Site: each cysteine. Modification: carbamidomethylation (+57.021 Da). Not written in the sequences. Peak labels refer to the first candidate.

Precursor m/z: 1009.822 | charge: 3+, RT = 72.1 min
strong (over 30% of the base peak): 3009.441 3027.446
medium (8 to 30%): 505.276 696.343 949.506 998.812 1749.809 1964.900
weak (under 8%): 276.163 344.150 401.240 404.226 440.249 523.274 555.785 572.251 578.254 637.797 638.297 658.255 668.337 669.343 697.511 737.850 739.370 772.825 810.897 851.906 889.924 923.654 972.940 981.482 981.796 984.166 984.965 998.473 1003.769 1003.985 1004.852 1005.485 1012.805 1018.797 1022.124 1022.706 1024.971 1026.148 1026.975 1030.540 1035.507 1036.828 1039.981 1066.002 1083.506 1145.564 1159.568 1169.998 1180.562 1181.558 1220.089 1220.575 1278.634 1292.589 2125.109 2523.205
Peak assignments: [(276.16, "y2+ +TR"), (404.23, "y3+ +Q"), (505.28, "y4+ +T"), (668.34, "y5+ +Y"), (739.37, "y6+ +A"), (949.51, "y8+ +PL"), (1278.63, "y11+ +NTN"), (658.26, "b6+"), (1292.59, "b12+"), (696.34, "b13++ +V"), (810.90, "b15++ +TQ"), (1749.81, "b16+ +E"), (1964.90, "b18+ +NT"), (1039.98, "b19++ +N"), (1180.56, "b22++ +PLA"), (2523.21, "b23+ +Y"), (523.27, "y9-H2O++"), (637.80, "b12-H2O++"), (638.30, "b12-NH3++"), (737.85, "b14-H2O++"), (3027.45, "parent+"), (401.24, "internal STIV")]
Candidates:
1. DANGHYYGISTIVTQENTNPLAYTQTR (prob. 90%)
Modified residues: none; Calculated monoisotopic mass: 3026.4370 Da; Intensity explained: 47%; Bond coverage: 12 of 26; Precursor neutral mass: 3026.444 Da; Residues the ladder does not order: D1-Y6, Y7-I12, T14-Q15, N17-T18, P20-L21, T26-R27

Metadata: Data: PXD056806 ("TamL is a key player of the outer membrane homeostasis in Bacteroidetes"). Taxon: Flavobacterium johnsoniae. Sample details: medium: CYE medium. Proteolysis was carried out with trypsin. The spectra were recorded on timsTOF Pro.